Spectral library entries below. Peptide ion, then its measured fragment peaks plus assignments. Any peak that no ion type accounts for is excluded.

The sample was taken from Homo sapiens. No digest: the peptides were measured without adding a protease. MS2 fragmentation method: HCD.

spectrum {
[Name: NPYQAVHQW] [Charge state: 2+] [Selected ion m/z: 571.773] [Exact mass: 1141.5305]
101.071 [25] = Q immonium
110.071 [100] = H immonium
136.076 [54] = Y immonium
159.092 [12] = W immonium
184.109 [16] = a2
195.077 [22] = b2-NH3
299.174 [9] = int QAV
308.172 [27] = int AVH
315.146 [43] = y2-H2O
316.129 [55] = y2-NH3
333.157 [19] = y2
357.155 [13] = b3-H2O
358.141 [17] = b3-NH3
375.170 [14] = b3
462.237 [9] = int YQAV
470.214 [45] = y3
640.318 [17] = y5
751.353 [34] = y6-NH3
768.380 [13] = y6
931.455 [20] = y7
}
Confidence in the match: high

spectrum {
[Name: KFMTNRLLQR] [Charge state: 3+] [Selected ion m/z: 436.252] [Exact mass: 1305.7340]
104.053 [7] = M immonium
112.087 [4] = R-NH3 immonium
120.081 [32] = F immonium
175.119 [24] = y1
286.150 [4] = y2-NH3
400.249 [3] = y6 2+
416.262 [6] = y3
450.773 [15] = y7 2+
507.777 [3] = y8-NH3 2+
516.292 [42] = y8 2+
529.350 [10] = y4
589.827 [100] = y9 2+
782.468 [7] = y6-NH3
883.509 [21] = y7-NH3
}
Confidence in the match: high

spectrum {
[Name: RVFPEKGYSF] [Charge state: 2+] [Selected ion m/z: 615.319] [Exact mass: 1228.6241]
120.081 [22] = F immonium
136.076 [100] = Y immonium
166.087 [42] = y1
193.097 [33] = int GY-CO
221.092 [12] = int GY
223.108 [9] = int YS-CO
227.104 [9] = int PE
235.108 [8] = y2-H2O
239.150 [10] = b2-NH3
251.104 [7] = int YS
253.118 [52] = y2
256.178 [12] = b2
308.125 [5] = int GYS
337.190 [8] = int PEK-H2O
355.199 [7] = int PEK
375.252 [27] = a3
398.726 [27] = b7-H2O 2+
403.245 [57] = b3
407.733 [30] = b7 2+
489.264 [5] = b8 2+
601.349 [39] = a5
606.317 [9] = precursor-H2O 2+
629.342 [69] = b5
757.436 [25] = b6
786.464 [18] = a7
814.457 [35] = b7
}
Confidence in the match: high

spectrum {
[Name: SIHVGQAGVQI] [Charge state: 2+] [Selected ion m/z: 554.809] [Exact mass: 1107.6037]
101.071 [31] = Q immonium
110.071 [42] = H immonium
132.103 [20] = y1
228.135 [7] = int VQ
242.151 [54] = y2-H2O
243.135 [36] = y2-NH3
260.162 [12] = y2
338.183 [100] = b3
409.258 [6] = a4
437.248 [26] = b4
511.303 [17] = y10 2+
622.339 [26] = b6
693.374 [17] = b7
722.400 [13] = a8
750.388 [63] = b8
821.463 [15] = a9
849.468 [17] = b9
}
Confidence in the match: high

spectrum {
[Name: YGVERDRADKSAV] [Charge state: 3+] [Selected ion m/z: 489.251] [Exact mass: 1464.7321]
102.055 [8] = E immonium
118.087 [23] = y1
136.076 [100] = Y immonium
189.123 [7] = y2
193.098 [5] = a2
221.092 [11] = b2
523.239 [8] = b9-NH3 2+
531.755 [42] = b9 2+
595.804 [13] = b10 2+
630.318 [11] = b11-H2O 2+
639.322 [13] = b11 2+
643.329 [5] = y12-NH3 2+
651.844 [13] = y12 2+
665.837 [5] = b12-H2O 2+
674.837 [11] = b12 2+
}
Confidence in the match: high